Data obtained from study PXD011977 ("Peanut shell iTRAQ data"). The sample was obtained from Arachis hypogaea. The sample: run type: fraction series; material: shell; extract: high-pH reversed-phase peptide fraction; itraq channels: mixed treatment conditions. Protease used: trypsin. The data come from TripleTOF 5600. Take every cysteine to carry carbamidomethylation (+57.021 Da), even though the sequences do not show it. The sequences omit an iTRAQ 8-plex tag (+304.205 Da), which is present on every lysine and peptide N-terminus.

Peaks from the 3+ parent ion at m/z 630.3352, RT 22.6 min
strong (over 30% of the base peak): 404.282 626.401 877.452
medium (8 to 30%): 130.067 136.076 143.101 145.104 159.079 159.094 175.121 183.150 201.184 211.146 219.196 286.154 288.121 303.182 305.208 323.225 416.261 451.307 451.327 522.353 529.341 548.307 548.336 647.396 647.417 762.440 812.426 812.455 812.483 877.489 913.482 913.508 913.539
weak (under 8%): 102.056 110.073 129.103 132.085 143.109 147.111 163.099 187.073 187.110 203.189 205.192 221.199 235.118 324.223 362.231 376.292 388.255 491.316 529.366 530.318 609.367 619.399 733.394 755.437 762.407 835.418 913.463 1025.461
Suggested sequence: VSGVDDVTGEPLIQR
Estimated probability: 0.99
Precursor error: -19.6 ppm; Share of listed intensity explained: 55%; Taxon: Arachis hypogaea; Neutral mass: 1887.984 Da
Labelled peaks: 102.056 immonium E, 175.121 y(1), 183.150 PL-CO internal, 187.073 GE internal, 211.146 PL internal, 286.154 y(2)-NH3, 288.121 TGE internal, 303.182 y(2), 376.292 a(1), 404.282 b(1), 416.261 y(3), 491.316 b(2), 529.341 y(4), 530.318 b(3)-H2O, 548.336 b(3), 609.367 y(5)-NH3, 626.401 y(5), 647.396 b(4), 755.437 y(6), 762.440 b(5), 812.455 y(7), 877.452 b(6), 913.508 y(8)